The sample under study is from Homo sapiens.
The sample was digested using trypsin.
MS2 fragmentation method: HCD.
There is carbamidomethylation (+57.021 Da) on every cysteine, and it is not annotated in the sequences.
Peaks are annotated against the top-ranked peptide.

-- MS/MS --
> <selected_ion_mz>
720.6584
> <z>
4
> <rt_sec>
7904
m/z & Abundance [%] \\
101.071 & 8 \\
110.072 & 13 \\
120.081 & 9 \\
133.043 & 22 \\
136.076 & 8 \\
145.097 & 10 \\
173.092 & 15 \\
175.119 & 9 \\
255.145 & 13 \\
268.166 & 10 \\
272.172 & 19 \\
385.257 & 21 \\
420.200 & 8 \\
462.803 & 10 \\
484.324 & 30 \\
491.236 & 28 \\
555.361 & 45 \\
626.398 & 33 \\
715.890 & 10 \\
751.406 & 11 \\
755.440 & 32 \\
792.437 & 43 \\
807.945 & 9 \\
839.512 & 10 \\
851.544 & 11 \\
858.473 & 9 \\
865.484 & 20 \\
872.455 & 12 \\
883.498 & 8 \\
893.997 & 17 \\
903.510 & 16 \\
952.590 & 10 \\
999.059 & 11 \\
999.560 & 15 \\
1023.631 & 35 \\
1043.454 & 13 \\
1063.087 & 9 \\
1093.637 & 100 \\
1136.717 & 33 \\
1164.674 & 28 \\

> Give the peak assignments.
- y(1), 175.119
- y(2), 272.172
- y(3), 385.257
- y(4), 484.324
- y(5), 555.361
- y(6), 626.398
- y(7), 755.440
- y(8), 883.498
- y(10), 1093.637
- y(11), 1164.674
- y(15)++, 792.437
- y(16)++, 872.455
- y(24)+++, 865.484
- b(2), 173.092
- b(8), 839.512
- b(9), 952.590
- b(10), 1023.631
- b(11), 1136.717
- b(16)++, 858.473
- b(17)++, 893.997
- b(19)++, 999.059
- b(20)++, 1063.087
- y(2)-NH3, 255.145
- b(3)-H2O, 268.166
- a(2), 145.097
- PANH internal, 420.200
- PANHA internal, 491.236
- Imm-Q, 101.071
- Imm-H, 110.072
- Imm-C(cam), 133.043
- b(19)++ isotope, 999.560

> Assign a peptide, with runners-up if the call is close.
ATIGLIRNLALCPANHAPLQEAAVIPR
Conf.: 0.99
Competing matches: none

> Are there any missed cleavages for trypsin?
Uncut after R7; total 1.

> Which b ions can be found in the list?
b2, b8, b9, b10, b11, b16, b17, b19 and b20.

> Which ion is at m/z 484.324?
The peak at m/z 484.324 is the ion y(4), which here means the last 4 residues (VIPR), charge 1+.

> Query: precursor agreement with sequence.
theoretical_mz=720.6564; error=+2.8 ppm.